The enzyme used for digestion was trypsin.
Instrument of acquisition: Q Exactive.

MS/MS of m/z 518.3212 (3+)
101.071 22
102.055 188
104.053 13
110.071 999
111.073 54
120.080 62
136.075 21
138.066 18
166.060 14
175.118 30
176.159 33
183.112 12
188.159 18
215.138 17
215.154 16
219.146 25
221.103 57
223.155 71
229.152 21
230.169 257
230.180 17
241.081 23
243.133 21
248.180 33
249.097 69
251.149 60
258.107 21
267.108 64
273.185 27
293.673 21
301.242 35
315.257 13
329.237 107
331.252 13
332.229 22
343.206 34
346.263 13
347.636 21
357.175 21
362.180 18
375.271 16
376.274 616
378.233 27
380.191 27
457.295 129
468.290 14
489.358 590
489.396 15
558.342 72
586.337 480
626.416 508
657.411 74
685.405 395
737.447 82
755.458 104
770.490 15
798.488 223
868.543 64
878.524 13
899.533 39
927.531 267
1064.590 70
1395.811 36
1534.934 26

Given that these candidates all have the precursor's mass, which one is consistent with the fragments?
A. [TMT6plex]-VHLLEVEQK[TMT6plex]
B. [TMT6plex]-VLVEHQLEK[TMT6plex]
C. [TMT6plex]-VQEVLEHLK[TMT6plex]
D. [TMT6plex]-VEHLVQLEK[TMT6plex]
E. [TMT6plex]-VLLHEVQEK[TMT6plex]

C. Matched fragment ions of the b and y series: 2 for A, 2 for B, 13 for C, 2 for D and 2 for E.

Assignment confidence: 99%
Annotated peaks: immonium Q at 101.07 | immonium E at 102.06 | immonium H at 110.07 | immonium H isotope at 111.07 | internal LE-CO at 215.14 | internal HL-CO at 223.16 | whole tag at 230.17 | internal LE at 243.13 | internal EH-H2O at 249.10 | internal HL at 251.15 | internal QE at 258.11 | internal EH at 267.11 | a1 at 301.24 | b1 at 329.24 | internal QEV at 357.18 | internal LEH-H2O at 362.18 | y1 at 376.27 | y4 2+ at 378.23 | internal LEH at 380.19 | b2 at 457.30 | y2 at 489.36 | a3 at 558.34 | b3 at 586.34 | y3 at 626.42 | a4 at 657.41 | b4 at 685.41 | y4-H2O at 737.45 | y4 at 755.46 | a5 at 770.49 | b5 at 798.49 | y5 at 868.54 | a6 at 899.53 | b6 at 927.53 | b7 at 1064.59